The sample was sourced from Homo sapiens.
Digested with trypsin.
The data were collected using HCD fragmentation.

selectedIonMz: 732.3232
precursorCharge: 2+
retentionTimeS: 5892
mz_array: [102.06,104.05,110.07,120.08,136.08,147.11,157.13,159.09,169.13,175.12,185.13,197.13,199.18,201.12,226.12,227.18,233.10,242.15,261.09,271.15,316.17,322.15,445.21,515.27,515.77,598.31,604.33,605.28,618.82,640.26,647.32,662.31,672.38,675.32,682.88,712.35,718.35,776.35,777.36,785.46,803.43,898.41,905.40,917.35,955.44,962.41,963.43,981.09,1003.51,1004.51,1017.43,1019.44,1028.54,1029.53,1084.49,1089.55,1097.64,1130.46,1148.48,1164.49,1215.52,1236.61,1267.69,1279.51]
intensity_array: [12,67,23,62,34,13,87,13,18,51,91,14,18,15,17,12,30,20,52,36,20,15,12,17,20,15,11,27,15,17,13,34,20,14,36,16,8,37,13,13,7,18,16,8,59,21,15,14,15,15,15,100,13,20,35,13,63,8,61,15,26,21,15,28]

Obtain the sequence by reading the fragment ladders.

At charge 2+, a precursor m/z of 732.3232 gives a neutral mass of 1462.632 Da.

Reading from the C-terminal end, the y series starts at water plus a proton (19.018):
y1 175.12: +156.10 = R
y2 322.15: +147.03 = M(+15.99)
y4 605.28: +283.13 = perhaps P + W (order unknown)
y5 662.31: +57.03 = G
y6 776.35: +114.04 = N
y7 905.40: +129.05 = E
y8 962.41: +57.01 = G
y9 1019.44: +57.03 = G
y10 1148.48: +129.04 = E
y11 1279.51: +131.03 = M
How far from the last y ion to MH+? 184.13 = perhaps A + L/I (order unknown)

The b ions, taken from the N-terminus, build up from a proton (1.007):
b2 185.13: +184.12 = perhaps A + L/I (order unknown)
b3 316.17: +131.04 = M
b4 445.21: +129.04 = E

Combined: <gap 184.12>MEGGENG<gap 283.13>M(+15.99)R. These steps give only the mass of each gap.

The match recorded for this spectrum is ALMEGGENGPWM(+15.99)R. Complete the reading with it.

AL accounts for the 184.12 gap (calc. 184.121).
PW accounts for the 283.13 gap (calc. 283.132).
Its calculated mass is 1462.633 Da, and the precursor gives 1462.632.

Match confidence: 99%
Ion assignments:
y1 175.12
y2 322.15
y4 605.28
y5 662.31
y6 776.35
y7 905.40
y8 962.41
y9 1019.44
y10 1148.48
y11 1279.51
y11^2 640.26
b2 185.13
b3 316.17
b4 445.21
y5-CH4SO 598.31
y6-CH4SO 712.35
y8-CH4SO 898.41
y9-CH4SO 955.44
y10-H2O 1130.46
y11-CH4SO 1215.52
a2 157.13
int. ME-CO 233.10
int. ME 261.09
immonium E 102.06
immonium M 104.05
immonium W 159.09